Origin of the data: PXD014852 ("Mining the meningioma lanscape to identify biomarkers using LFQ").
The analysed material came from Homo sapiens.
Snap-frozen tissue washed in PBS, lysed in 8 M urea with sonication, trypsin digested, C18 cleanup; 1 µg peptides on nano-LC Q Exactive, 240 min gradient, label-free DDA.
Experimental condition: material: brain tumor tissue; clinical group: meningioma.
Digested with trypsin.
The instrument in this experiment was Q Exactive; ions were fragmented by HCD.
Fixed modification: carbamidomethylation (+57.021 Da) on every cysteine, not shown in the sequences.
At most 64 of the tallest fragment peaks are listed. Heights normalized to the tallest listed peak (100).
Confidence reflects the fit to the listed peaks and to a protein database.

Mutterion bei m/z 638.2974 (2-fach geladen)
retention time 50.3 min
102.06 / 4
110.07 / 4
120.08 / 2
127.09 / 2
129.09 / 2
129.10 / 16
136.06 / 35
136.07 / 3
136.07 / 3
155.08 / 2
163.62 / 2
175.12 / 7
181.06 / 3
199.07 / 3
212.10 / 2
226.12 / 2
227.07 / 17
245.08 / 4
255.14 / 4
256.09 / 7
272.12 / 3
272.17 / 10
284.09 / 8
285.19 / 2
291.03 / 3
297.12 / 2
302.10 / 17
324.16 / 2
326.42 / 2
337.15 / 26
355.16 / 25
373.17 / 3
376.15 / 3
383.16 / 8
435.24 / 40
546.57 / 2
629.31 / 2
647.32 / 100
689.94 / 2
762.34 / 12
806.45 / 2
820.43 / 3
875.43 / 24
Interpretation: EDGVLDPDYPR (firm)
Modified residues: none
Error: +1.8 ppm
Explained intensity: 63%
Cleavages seen: 8 of 10
From protein: Vitronectin (VTN, P04004)
Measured neutral mass: 1274.580 Da
Explained peaks: 647.32 -> y5; 435.24 -> y3; 875.43 -> y7; 227.07 -> b2-H2O; 302.10 -> b3; 762.34 -> y6; 272.17 -> y2; 284.09 -> b3-H2O; 383.16 -> b4-H2O; 175.12 -> y1; 255.14 -> y2-NH3; 102.06 -> a1; 245.08 -> b2; 272.12 -> int(DGV); 136.07 -> Y immonium; 376.15 -> int(PDY); 324.16 -> y5^2; 629.31 -> y5-H2O